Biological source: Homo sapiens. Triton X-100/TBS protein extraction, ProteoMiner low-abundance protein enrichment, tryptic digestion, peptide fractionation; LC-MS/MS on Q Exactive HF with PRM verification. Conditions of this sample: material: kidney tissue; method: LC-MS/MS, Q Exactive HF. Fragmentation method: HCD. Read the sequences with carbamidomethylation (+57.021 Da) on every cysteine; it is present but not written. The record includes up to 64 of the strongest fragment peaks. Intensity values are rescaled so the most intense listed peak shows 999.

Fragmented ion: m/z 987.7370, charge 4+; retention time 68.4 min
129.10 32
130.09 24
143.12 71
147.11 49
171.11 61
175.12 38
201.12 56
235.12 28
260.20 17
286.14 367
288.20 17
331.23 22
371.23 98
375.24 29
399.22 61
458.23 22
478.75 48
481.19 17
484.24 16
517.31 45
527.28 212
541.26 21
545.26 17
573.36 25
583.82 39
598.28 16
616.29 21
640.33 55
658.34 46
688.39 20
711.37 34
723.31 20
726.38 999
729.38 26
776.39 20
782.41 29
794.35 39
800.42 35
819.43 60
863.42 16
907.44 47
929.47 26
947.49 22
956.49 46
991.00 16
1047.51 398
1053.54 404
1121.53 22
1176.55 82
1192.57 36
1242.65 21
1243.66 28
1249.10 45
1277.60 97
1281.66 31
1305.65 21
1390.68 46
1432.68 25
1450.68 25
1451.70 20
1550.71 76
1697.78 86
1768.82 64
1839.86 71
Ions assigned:
ion	m/z
y1 +K	147.11
y2 +L	260.20
y3 +A	331.23
y5 +IE	573.36
y6 +D	688.39
y7 +M	819.43
y8 +H	956.49
y8^2+	478.75
y9 +P	1053.54
y9^2+	527.28
y10^2+ +I	583.82
y11 +D	1281.66
y13^2+ +AV	726.38
b21^2+	1249.10
y1-H2O	129.10
y1-NH3	130.09
internal LG-CO	143.12
internal LG	171.11
internal PH	235.12
internal LGD	286.14
internal AVDI	399.22
internal PHMD	481.19
internal PHMDIE	723.31
Sequences that fit:
#1 [+43.0058]-TPRPKFSVCVLGDQQHCDEAKAVDIPHMDIEALK (fairly high)
Modified residues: carbamylation on the N-terminus | Theoretical neutral mass: 3946.9128 Da | Precursor error: +1.5 ppm | Protein match: Large ribosomal subunit protein uL1 (RPL10A, P62906) | Location: 58-91 | Neutral mass: 3946.919 Da